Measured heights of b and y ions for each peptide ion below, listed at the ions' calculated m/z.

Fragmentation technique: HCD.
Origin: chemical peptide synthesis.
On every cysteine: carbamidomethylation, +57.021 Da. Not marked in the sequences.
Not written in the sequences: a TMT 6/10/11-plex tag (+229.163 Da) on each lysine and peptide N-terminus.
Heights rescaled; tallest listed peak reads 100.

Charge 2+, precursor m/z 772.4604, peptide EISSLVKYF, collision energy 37
BEGIN PEAKS
329.150 = 1 "y_2+"
359.213 = 100 "b_1+"
472.297 = 38 "b_2+"
559.329 = 25 "b_3+"
608.389 = 67 "b_7++"
646.361 = 39 "b_4+"
686.407 = 42 "y_3+"
689.921 = 23 "b_8++"
759.445 = 48 "b_5+"
785.476 = 19 "y_4+"
858.513 = 37 "b_6+"
898.560 = 7 "y_5+"
985.592 = 10 "y_6+"
1072.624 = 22 "y_7+"
1185.708 = 15 "y_8+"
END PEAKS

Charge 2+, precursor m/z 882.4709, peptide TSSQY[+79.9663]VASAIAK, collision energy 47
BEGIN PEAKS
331.218 = 73 "b_1+"
376.276 = 82 "y_1+"
418.250 = 52 "b_2+"
447.313 = 77 "y_2+"
505.282 = 40 "b_3+"
560.397 = 21 "y_3+"
631.434 = 12 "y_4+"
633.341 = 100 "b_4+"
718.466 = 14 "y_5+"
789.503 = 12 "y_6+"
876.370 = 32 "b_5+"
888.572 = 4 "y_7+"
975.439 = 11 "b_6+"
1046.476 = 9 "b_7+"
END PEAKS

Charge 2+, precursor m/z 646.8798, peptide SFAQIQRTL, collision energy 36
BEGIN PEAKS
132.102 = 9 "y_1+"
233.150 = 12 "y_2+"
317.202 = 34 "b_1+"
389.251 = 7 "y_3+"
464.271 = 28 "b_2+"
517.309 = 24 "y_4+"
530.809 = 54 "b_7++"
535.308 = 41 "b_3+"
581.333 = 19 "b_8++"
630.393 = 7 "y_5+"
663.366 = 100 "b_4+"
758.452 = 17 "y_6+"
776.450 = 42 "b_5+"
829.489 = 26 "y_7+"
904.509 = 27 "b_6+"
976.557 = 26 "y_8+"
END PEAKS

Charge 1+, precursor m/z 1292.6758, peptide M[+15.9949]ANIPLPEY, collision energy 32
BEGIN PEAKS
311.124 = 3 "y_2+"
377.206 = 13 "b_1+"
408.177 = 47 "y_3+"
448.243 = 7 "b_2+"
562.286 = 81 "b_3+"
618.313 = 10 "y_5+"
675.370 = 100 "b_4+"
731.397 = 3 "y_6+"
772.422 = 10 "b_5+"
885.507 = 39 "b_6+"
1111.602 = 4 "b_8+"
END PEAKS

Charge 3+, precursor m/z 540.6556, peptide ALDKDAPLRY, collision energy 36
BEGIN PEAKS
182.081 = 3 "y_1+"
301.207 = 8 "b_1+"
338.182 = 2 "y_2+"
414.291 = 4 "b_2+"
443.792 = 4 "b_4++"
501.305 = 100 "b_5++"
529.318 = 20 "b_3+"
536.824 = 53 "b_6++"
546.324 = 18 "y_7++"
548.319 = 6 "y_4+"
585.350 = 6 "b_7++"
603.838 = 3 "y_8++"
619.356 = 39 "y_5+"
641.892 = 12 "b_8++"
660.380 = 4 "y_9++"
734.383 = 2 "y_6+"
END PEAKS

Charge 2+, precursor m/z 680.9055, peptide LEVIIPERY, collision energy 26
BEGIN PEAKS
338.182 = 39 "y_2+"
343.254 = 32 "b_1+"
472.297 = 39 "b_2+"
564.278 = 26 "y_4+"
571.365 = 26 "b_3+"
590.369 = 52 "b_8++"
677.362 = 20 "y_5+"
684.449 = 52 "b_4+"
790.446 = 25 "y_6+"
797.533 = 100 "b_5+"
889.514 = 43 "y_7+"
1018.557 = 58 "y_8+"
1023.629 = 34 "b_7+"
END PEAKS

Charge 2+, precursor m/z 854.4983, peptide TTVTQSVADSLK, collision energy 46
BEGIN PEAKS
331.218 = 76 "b_1+"
376.276 = 54 "y_1+"
432.266 = 100 "b_2+"
489.360 = 13 "y_2+"
531.334 = 45 "b_3+"
576.392 = 36 "y_3+"
632.382 = 28 "b_4+"
691.419 = 6 "y_4+"
760.440 = 22 "b_5+"
762.456 = 8 "y_5+"
847.472 = 14 "b_6+"
861.524 = 2 "y_6+"
946.541 = 3 "b_7+"
948.556 = 3 "y_7+"
1017.578 = 1 "b_8+"
1132.605 = 2 "b_9+"
1177.663 = 1 "y_9+"
END PEAKS

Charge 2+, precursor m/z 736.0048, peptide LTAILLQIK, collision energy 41
BEGIN PEAKS
343.254 = 51 "b_1+"
376.276 = 69 "y_1+"
444.302 = 52 "b_2+"
489.360 = 44 "y_2+"
515.339 = 100 "b_3+"
617.418 = 35 "y_3+"
628.423 = 95 "b_4+"
730.502 = 37 "y_4+"
741.507 = 76 "b_5+"
843.586 = 29 "y_5+"
854.591 = 34 "b_6+"
956.671 = 10 "y_6+"
982.650 = 20 "b_7+"
1027.708 = 8 "y_7+"
1095.734 = 4 "b_8+"
1128.755 = 11 "y_8+"
END PEAKS

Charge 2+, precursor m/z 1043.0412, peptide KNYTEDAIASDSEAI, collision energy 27
BEGIN PEAKS
203.139 = 2 "y_2+"
332.182 = 1 "y_3+"
419.214 = 1 "y_4+"
587.428 = 4 "b_1+"
621.273 = 3 "y_6+"
640.848 = 19 "b_7++"
692.310 = 6 "y_7+"
697.390 = 37 "b_8++"
701.471 = 2 "b_2+"
732.909 = 43 "b_9++"
776.425 = 18 "b_10++"
805.394 = 2 "y_8+"
833.938 = 77 "b_11++"
864.534 = 2 "b_3+"
876.431 = 4 "y_9+"
877.454 = 29 "b_12++"
941.975 = 100 "b_13++"
965.582 = 2 "b_4+"
977.494 = 90 "b_14++"
1094.625 = 4 "b_5+"
1209.652 = 11 "b_6+"
1280.689 = 6 "b_7+"
1393.773 = 14 "b_8+"
1464.810 = 7 "b_9+"
1551.842 = 1 "b_10+"
1666.869 = 1 "b_11+"
END PEAKS

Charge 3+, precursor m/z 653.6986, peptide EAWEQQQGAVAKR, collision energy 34
BEGIN PEAKS
175.119 = 84 "y_1+"
266.692 = 4 "y_2++"
302.211 = 10 "y_3++"
351.745 = 15 "y_4++"
359.213 = 95 "b_1+"
387.263 = 7 "y_5++"
415.774 = 22 "y_6++"
430.250 = 82 "b_2+"
479.803 = 23 "y_7++"
532.377 = 6 "y_2+"
543.833 = 27 "y_8++"
603.414 = 17 "y_3+"
607.862 = 77 "y_9++"
616.329 = 100 "b_3+"
672.383 = 38 "y_10++"
702.482 = 16 "y_4+"
745.372 = 99 "b_4+"
765.423 = 37 "y_11++"
773.519 = 10 "y_5+"
800.941 = 66 "y_12++"
830.541 = 43 "y_6+"
873.430 = 48 "b_5+"
892.988 = 46 "b_12++"
958.600 = 17 "y_7+"
1001.489 = 16 "b_6+"
1086.658 = 7 "y_8+"
1129.548 = 6 "b_7+"
1214.717 = 4 "y_9+"
1257.606 = 3 "b_9+"
1343.759 = 3 "y_10+"
END PEAKS